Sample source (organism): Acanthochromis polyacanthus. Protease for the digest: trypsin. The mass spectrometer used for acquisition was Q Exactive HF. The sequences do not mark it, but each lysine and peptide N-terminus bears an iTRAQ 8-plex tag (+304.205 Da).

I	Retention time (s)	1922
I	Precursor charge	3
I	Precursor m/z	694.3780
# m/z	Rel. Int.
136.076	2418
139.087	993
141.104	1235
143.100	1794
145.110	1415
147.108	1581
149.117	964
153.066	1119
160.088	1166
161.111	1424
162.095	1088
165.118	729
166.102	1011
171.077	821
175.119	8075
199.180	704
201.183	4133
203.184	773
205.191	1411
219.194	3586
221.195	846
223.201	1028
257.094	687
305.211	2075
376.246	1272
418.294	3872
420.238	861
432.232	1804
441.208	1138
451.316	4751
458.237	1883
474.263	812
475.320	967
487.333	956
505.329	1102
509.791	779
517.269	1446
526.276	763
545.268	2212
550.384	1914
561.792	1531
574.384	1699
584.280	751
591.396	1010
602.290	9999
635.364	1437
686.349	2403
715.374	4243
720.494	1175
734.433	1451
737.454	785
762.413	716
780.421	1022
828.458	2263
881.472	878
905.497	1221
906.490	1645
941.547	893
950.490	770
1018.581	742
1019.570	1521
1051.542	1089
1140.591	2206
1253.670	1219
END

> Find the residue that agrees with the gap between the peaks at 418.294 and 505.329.
The residue mass of serine (S) is 87.032, which matches the gap of 87.035.

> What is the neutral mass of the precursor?
The neutral mass is 2080.112 Da, from (m/z − 1.00728) × 3.

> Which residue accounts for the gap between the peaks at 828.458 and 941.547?
The spacing comes out at 113.089. That corresponds to leucine or isoleucine (L/I), residue mass 113.084.

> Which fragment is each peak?
175.12 y(1) | 458.24 y(4) | 545.27 y(5) | 602.29 y(6) | 715.37 y(7) | 828.46 y(8) | 941.55 y(9) | 526.28 y(16)(3+) | 418.29 b(1) | 505.33 b(2) | 780.42 b(5) | 881.47 b(6) | 1140.59 b(9) | 1253.67 b(10) | 441.21 y(4)-17 | 584.28 y(6)-18 | 762.41 b(5)-18 | 950.49 b(7)-18 | 1051.54 b(8)-18 | 305.21 intact tag

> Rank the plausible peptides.
ISMGSTSTALLLGSPADR - confident
Probable co-eluting peptide: TTGAVGNIVAATGLVK [z=3] - 451.32 y(1) | 550.38 y(2) | 635.36 b(4) | 720.49 y(4) | 734.43 b(5) | 905.50 b(7) | 1018.58 b(8)